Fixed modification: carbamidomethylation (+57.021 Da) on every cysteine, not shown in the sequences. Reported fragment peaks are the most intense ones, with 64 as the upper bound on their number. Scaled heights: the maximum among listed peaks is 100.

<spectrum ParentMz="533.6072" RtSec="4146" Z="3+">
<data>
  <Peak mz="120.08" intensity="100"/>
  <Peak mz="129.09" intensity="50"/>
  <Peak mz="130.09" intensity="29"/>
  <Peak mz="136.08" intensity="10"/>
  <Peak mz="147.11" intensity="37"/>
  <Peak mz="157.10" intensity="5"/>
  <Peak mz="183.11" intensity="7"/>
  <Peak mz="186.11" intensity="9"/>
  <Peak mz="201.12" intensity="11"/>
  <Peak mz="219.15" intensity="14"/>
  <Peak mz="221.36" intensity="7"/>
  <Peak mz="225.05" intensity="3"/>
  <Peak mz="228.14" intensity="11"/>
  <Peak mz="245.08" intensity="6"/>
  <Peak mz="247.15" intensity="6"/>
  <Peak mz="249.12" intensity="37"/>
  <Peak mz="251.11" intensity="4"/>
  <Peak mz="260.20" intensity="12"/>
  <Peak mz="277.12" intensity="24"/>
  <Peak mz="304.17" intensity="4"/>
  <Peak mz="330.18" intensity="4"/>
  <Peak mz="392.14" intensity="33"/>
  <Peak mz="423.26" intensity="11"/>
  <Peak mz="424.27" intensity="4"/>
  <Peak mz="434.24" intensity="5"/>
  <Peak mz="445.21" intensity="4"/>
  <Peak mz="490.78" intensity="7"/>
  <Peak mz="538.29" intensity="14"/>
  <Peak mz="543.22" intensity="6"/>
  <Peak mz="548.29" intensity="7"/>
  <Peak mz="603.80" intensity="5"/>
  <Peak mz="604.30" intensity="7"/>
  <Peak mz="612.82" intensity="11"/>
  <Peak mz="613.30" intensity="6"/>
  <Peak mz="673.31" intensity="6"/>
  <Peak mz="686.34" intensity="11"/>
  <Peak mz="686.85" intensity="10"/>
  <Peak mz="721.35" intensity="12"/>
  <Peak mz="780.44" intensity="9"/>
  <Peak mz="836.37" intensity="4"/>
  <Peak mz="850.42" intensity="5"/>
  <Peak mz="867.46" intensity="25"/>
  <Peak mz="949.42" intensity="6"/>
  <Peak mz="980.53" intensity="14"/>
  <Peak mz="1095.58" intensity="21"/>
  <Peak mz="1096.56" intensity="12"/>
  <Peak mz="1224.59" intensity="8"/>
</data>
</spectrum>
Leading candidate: AGVFEDLSNKDYLK [99%]
Modified residues: none
Calculated monoisotopic mass: 1597.7988 Da
Precursor mass error: +0.6 ppm
Intensity explained: 73%
Cleavages seen: 9 of 13
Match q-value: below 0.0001
Organism: Streptococcus pneumoniae
Neutral mass: 1597.800 Da
Order taken from the database: A1-V3, S8-K10
What each peak is:
- 120.08: imm F
- 147.11: y1
- 249.12: FE-CO internal
- 392.14: FED internal
- 867.46: y7
- 277.12: FE internal
- 1095.58: y9
- 219.15: VF-CO internal
- 538.29: y4
- 980.53: y8
- 260.20: y2
- 686.34: y11^2
- 201.12: LS internal
- 423.26: y3
- 612.82: y10^2
- 228.14: b3
- 136.08: imm Y
- 1224.59: y10
- 183.11: LS-H2O internal
- 604.30: y10-NH3^2
- 548.29: y9^2
- 490.78: y8^2
- 247.15: VF internal
- 245.08: ED internal
- 157.10: GV internal
- 603.80: y10-H2O^2
- 434.24: y7^2
- 850.42: y7-NH3
- 445.21: SNKD internal
- 330.18: SNK internal
- 304.17: GVF internal

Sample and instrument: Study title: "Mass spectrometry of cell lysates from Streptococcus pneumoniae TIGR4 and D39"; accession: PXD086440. The study covers Streptococcus pneumoniae TIGR4 and Streptococcus pneumoniae D39. Sample details: strain: TIGR4; genotype: wild type; material: cell lysate; extract: size-exclusion fractions 4-5, >10 kDa, SDS-PAGE band. Peptides were produced with trypsin as the protease. The data come from Q Exactive HF.